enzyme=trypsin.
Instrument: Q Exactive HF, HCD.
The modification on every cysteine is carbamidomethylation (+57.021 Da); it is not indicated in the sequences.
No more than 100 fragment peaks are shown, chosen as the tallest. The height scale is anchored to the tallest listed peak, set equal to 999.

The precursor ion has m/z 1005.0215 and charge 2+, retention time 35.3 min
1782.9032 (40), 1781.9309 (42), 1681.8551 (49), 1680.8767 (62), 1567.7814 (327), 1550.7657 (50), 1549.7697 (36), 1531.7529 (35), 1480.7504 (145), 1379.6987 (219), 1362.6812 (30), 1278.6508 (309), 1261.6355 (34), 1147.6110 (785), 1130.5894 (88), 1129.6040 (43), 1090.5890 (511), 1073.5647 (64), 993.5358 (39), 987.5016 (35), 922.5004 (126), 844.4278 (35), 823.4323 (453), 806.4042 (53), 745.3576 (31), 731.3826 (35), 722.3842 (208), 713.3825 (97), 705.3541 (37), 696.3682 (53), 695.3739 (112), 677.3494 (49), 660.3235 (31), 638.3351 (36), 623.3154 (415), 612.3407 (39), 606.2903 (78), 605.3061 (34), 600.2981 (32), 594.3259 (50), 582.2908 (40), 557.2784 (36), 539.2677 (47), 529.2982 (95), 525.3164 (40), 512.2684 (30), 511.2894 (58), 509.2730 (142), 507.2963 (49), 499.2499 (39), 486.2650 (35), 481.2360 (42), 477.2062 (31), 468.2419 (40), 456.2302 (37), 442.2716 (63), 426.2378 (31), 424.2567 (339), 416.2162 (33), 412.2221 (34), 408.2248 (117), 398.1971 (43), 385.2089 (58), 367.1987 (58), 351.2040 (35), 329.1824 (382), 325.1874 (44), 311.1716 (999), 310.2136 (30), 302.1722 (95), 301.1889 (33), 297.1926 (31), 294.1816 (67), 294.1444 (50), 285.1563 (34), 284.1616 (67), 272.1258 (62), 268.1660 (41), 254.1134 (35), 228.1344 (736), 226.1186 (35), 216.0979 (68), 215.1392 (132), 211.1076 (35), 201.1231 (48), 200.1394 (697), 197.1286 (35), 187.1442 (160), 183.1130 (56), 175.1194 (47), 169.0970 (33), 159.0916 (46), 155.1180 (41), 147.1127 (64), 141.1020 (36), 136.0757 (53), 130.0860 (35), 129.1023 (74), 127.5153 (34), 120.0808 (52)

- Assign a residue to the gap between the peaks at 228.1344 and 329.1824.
  Observed 101.0480, residue mass 101.0477, matched to threonine (T).

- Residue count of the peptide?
  The peptide is 19 residues long.

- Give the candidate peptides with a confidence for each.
  NITISTTMGPAVTVNTNFK, 0.99

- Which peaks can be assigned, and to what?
  120.0808 immonium F, 129.1023 y1-H2O, 130.0860 y1-NH3, 141.1020 PA-CO internal, 147.1127 y1, 169.0970 PA internal, 183.1130 IS-H2O internal, 187.1442 IT-CO internal, 197.1286 IT-H2O internal, 200.1394 a2, 201.1231 IS internal, 211.1076 b2-NH3, 215.1392 IT internal, 216.0979 NT internal, 226.1186 GPA internal, 228.1344 b2, 268.1660 PAV internal, 284.1616 TIS-H2O internal, 294.1816 y2, 301.1889 a3, 302.1722 TIS internal, 311.1716 b3-H2O, 325.1874 GPAV internal, 329.1824 b3, 408.2248 y3, 416.2162 TVNT internal, 424.2567 b4-H2O, 477.2062 NTNF internal, 509.2730 y4, 511.2894 b5-H2O, 512.2684 b5-NH3, 529.2982 b5, 605.3061 y5-H2O, 606.2903 y5-NH3, 612.3407 b6-H2O, 623.3154 y5, 705.3541 y6-NH3, 713.3825 b7-H2O, 722.3842 y6, 806.4042 y7-NH3, 823.4323 y7, 844.4278 b8-H2O, 922.5004 y8, 993.5358 y9, 1073.5647 y10-NH3, 1090.5890 y10, 1129.6040 y11-H2O, 1130.5894 y11-NH3, 1147.6110 y11, 1261.6355 y12-NH3, 1278.6508 y12, 1362.6812 y13-NH3, 1379.6987 y13, 1480.7504 y14, 1549.7697 y15-H2O, 1550.7657 y15-NH3, 1567.7814 y15, 1680.8767 y16

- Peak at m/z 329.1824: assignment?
  The ion observed at m/z 329.1824 is b3. It represents the first 3 residues (NIT), charge 1+.